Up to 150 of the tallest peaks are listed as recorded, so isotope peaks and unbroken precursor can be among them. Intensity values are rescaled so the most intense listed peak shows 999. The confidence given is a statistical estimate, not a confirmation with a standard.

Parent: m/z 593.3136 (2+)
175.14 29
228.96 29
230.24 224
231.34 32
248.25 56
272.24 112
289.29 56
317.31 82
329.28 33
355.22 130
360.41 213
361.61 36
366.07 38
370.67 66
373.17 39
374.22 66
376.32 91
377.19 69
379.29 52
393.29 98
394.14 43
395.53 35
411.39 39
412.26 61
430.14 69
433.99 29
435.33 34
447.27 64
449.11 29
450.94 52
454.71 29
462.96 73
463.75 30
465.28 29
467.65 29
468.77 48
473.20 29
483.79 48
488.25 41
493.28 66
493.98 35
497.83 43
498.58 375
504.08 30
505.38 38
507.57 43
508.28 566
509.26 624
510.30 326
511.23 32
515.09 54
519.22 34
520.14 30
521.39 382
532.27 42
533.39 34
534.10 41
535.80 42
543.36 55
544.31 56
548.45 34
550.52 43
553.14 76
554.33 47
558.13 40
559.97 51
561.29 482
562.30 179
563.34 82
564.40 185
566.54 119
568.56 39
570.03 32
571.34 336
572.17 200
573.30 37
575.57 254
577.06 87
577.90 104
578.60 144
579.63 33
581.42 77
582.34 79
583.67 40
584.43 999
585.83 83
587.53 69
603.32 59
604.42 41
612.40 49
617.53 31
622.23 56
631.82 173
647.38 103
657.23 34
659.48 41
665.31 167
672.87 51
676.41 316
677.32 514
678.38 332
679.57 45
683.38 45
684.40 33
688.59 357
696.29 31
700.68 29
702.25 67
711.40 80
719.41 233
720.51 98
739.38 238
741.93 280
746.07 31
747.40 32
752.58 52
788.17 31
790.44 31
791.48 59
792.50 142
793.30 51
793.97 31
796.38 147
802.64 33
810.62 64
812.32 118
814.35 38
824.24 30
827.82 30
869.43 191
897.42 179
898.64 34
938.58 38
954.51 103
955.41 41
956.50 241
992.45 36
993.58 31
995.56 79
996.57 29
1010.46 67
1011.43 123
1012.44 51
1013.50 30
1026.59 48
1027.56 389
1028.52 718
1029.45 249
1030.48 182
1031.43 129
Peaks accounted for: y1 +R at 175.14; y5 at 447.27; y7 +AF at 665.31; y8 +F at 812.32; y9 +G at 869.43; b1 +[TMT6plex]-S at 317.31; b2 +G at 374.22; b3 +F at 521.39; b5 +AF at 739.38; b6 +G at 796.38; b7 +T at 897.42; b8 +G at 954.51; b9 +G at 1011.43; y7-H2O at 647.38; a3 at 493.28; a4 at 564.40; p-H2O++ at 584.43; b8 iso1 at 955.41; b9 iso1 at 1012.44
What it could be:
* [TMT6plex]-SGFAFGTGGR 99%
Modified residues: a TMT 6/10/11-plex tag on the N-terminus
Molecular formula: C50[13C]4H81N14[15N]O15
Monoisotopic mass: 1184.6141 Da
Mass error: -1.2 ppm
Share of listed intensity explained: 20%
Bond coverage: 8 of 9
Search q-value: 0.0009
Observed mass: 1184.613 Da
Order not fixed by the main ion series: A4-F5

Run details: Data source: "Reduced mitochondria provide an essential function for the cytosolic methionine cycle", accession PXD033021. Sample organism: Paratrimastix pyriformis. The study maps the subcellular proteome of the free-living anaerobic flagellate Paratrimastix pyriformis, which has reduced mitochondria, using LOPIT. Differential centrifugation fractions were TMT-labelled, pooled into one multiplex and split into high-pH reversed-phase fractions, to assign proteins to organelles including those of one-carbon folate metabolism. Sample details: material: cells; tmt channels: differential centrifugation subcellular fractions (LOPIT). The proteins had been digested by trypsin. Data were collected with CID fragmentation on Orbitrap Fusion. Low-resolution MS/MS; allow 0.5 m/z on fragment masses.